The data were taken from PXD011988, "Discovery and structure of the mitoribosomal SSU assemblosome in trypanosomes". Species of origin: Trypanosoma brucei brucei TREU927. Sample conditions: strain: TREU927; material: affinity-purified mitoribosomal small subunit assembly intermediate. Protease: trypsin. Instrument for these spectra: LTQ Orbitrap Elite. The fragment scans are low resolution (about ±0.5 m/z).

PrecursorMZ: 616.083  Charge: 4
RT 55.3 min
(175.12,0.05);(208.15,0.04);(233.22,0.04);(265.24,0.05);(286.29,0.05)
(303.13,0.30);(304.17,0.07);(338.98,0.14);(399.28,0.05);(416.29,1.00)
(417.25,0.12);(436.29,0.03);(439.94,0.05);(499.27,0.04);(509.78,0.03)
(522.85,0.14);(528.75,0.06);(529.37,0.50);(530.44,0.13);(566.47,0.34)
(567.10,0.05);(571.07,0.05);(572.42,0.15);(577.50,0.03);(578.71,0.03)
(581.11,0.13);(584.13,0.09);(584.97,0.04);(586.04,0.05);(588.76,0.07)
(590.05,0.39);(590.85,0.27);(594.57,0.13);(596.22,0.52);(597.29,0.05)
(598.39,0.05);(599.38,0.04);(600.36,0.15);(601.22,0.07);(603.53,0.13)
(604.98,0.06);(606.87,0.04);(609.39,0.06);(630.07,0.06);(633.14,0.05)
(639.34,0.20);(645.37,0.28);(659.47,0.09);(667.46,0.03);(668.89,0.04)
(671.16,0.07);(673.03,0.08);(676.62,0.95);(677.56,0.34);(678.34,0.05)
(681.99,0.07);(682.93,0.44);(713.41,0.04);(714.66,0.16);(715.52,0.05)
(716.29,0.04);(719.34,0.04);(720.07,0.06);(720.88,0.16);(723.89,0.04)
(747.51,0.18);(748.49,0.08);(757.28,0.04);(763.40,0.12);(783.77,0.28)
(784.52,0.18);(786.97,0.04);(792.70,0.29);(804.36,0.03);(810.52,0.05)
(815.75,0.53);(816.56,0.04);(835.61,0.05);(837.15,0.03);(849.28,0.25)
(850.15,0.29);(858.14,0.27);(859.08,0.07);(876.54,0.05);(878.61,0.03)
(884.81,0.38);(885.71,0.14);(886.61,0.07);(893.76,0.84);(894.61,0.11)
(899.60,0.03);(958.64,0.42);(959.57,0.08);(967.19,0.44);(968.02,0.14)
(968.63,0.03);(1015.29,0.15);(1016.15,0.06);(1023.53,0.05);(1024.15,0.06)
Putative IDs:
1. QPVVKPTPHPLEMEMAFLLQR | 99%
PTMs: none
Matched intensity: 47%
Bond coverage: 7 of 20
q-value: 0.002
Protein: Large ribosomal subunit protein mL46 (Tb07.26A24.460, Q57X87)
Residues: 54-74
Observed mass: 2460.303 Da
Peak identities: 175.12 -> y1 | 303.13 -> y2 | 416.29 -> y3 | 529.37 -> y4 | 676.62 -> y5 | 338.98 -> y5^2 | 747.51 -> y6 | 878.61 -> y7 | 792.70 -> b14^2 | 858.14 -> b15^2 | 572.42 -> b15^3 | 893.76 -> b16^2 | 596.22 -> b16^3 | 967.19 -> b17^2 | 1023.53 -> b18^2 | 682.93 -> b18^3 | 763.40 -> b20^3 | 659.47 -> y5-17 | 208.15 -> b2-18 | 417.25 -> y3 isotope | 530.44 -> y4 isotope | 677.56 -> y5 isotope | 748.49 -> y6 isotope